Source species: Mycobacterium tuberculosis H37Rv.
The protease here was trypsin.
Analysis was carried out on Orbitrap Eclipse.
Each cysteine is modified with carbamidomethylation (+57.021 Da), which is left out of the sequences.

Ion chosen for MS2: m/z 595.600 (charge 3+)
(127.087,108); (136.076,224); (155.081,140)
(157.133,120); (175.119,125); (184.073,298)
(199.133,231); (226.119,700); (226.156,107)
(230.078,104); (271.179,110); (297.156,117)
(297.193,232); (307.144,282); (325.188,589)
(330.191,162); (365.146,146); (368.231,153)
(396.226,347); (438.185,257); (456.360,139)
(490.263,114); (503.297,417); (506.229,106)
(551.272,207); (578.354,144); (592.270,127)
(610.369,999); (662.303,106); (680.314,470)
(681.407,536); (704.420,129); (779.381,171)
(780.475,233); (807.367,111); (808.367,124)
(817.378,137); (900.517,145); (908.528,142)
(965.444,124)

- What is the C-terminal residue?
  Residue: lysine (K).

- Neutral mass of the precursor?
  1783.778 Da, obtained as 3 × (m/z − 1.00728).

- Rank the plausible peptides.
  GGDYLADQDAVEIMCK (confidence 0.99)

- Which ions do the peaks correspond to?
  [(680.314, "y5"), (307.144, "y2"), (438.185, "y3"), (136.076, "imm. Y"), (551.272, "y4"), (779.381, "y6"), (965.444, "y8"), (662.303, "y5-H2O"), (506.229, "b5"), (230.078, "b3")]
Likely co-fragmented peptide: LAPGAVAPAPLGR (2+), giving y1 175.119, y6 610.369, y7 681.407, y8 780.475, y10 908.528